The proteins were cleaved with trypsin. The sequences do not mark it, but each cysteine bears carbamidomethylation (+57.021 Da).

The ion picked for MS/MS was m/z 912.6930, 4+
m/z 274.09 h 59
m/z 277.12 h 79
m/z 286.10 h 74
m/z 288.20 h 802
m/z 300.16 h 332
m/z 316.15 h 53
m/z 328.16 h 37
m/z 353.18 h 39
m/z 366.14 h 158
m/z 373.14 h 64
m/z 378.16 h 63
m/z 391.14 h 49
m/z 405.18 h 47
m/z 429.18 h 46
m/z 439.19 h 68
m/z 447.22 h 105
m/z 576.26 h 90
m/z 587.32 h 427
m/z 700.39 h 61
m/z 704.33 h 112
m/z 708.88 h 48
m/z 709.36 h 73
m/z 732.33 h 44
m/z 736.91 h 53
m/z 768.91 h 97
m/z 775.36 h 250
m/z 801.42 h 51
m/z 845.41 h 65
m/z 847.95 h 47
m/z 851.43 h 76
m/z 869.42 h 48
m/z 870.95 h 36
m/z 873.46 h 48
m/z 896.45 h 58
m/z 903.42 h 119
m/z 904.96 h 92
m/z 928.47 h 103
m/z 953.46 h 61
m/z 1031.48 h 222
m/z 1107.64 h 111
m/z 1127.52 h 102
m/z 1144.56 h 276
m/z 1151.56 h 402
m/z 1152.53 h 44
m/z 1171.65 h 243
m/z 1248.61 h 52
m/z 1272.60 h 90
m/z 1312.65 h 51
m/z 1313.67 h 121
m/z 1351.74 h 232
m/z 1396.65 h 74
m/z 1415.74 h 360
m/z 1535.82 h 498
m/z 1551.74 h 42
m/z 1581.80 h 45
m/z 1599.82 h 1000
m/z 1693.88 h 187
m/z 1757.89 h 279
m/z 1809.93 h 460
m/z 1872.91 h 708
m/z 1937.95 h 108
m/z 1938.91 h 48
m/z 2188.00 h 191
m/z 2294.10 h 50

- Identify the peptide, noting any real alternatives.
  DALFEQAQQLQSTDSIDGTPSPM[+15.9949]PVM[+15.9949]KIPSDIR
Match probability: 99%

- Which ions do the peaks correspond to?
  1599.82 -> y14 | 288.20 -> y2 | 1872.91 -> y17 | 1535.82 -> y14-CH4SO | 587.32 -> y5 | 1415.74 -> y12 | 300.16 -> b3 | 1757.89 -> y16 | 1144.56 -> b10 | 775.36 -> b7 | 1171.65 -> y10 | 1351.74 -> y12-CH4SO | 1031.48 -> b9 | 1693.88 -> y16-CH4SO | 903.42 -> b8 | 704.33 -> b6 | 447.22 -> b4 | 1127.52 -> b10-NH3 | 576.26 -> b5 | 277.12 -> int. FE | 700.39 -> y6 | 316.15 -> int. DSI | 405.18 -> int. FEQ | 429.18 -> int. PSPM[+15.9949] | 1581.80 -> y14-H2O | 328.16 -> int. QAQ | 870.95 -> y16-NH3²⁺

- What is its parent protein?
  Nucleoporin NUP82 (SMACR_05282, A0A8S8ZLS3), residues 827 to 859.

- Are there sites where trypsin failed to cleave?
  1 skipped, after K27.

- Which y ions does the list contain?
  y2, y5, y6, y10, y12, y14, y16 and y17.

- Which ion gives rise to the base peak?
  Peak at m/z 1599.82, assigned y14: the last 14 residues (PSPMPVMKIPSDIR), charge 1+.